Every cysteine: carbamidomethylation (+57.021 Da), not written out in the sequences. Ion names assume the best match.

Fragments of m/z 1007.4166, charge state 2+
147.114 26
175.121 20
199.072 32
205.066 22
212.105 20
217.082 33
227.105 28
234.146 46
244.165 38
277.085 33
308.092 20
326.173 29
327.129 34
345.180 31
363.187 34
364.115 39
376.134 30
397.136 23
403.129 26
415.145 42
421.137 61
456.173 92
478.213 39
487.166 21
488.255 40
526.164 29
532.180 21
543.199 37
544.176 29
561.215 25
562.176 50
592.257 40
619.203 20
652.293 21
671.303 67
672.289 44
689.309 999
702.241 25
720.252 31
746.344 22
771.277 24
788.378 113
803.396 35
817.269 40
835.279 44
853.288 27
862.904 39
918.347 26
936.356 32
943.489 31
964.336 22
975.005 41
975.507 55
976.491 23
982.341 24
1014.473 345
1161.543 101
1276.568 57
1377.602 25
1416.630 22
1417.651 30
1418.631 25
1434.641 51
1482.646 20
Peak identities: 147.114 = y1 +K; 234.146 = y2 +S; 363.187 = y3 +E; 478.213 = y4 +D; 592.257 = y5 +N; 689.309 = y6 +P; 788.378 = y7 +V; 1014.473 = y9 +PE; 1161.543 = y10 +F; 1276.568 = y11 +D; 1434.641 = y13 +GT; 217.082 = b2 +ES; 853.288 = b8; 345.180 = y3-H2O; 671.303 = y6-H2O; 672.289 = y6-NH3; 1416.630 = y13-H2O; 199.072 = b2-H2O; 415.145 = b4-H2O; 562.176 = b5-H2O; 619.203 = b6-H2O; 720.252 = b7-H2O; 835.279 = b8-H2O; 936.356 = b9-CH4SO; 982.341 = b9-H2O; 205.066 = internal M[Oxidation]G; 212.105 = internal PN; 227.105 = internal PE; 277.085 = internal EM[Oxidation]; 326.173 = internal PEV; 327.129 = internal PND; 364.115 = internal SEM[Oxidation]; 421.137 = internal SEM[Oxidation]G; 456.173 = internal PNDE; 652.293 = internal PEVPND
Proposed sequence: ESSEM[Oxidation]GTDFPEVPNDESK
Conf.: 0.99
Modified residues: oxidation on M5; Chemical formula: C82H124N20O37S; Theoretical neutral mass: 2012.8157 Da; Bonds covered: 12 of 17; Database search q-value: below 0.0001; Protein's organism: Danio rerio; Residues the ladder does not order: E1-S2, S3-M5, G6-T7, P10-E11

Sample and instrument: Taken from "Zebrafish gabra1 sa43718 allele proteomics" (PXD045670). Sample: Danio rerio. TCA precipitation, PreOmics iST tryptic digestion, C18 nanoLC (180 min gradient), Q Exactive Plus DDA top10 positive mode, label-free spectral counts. Recorded for this sample: material: whole brain homogenate. Enzyme: trypsin.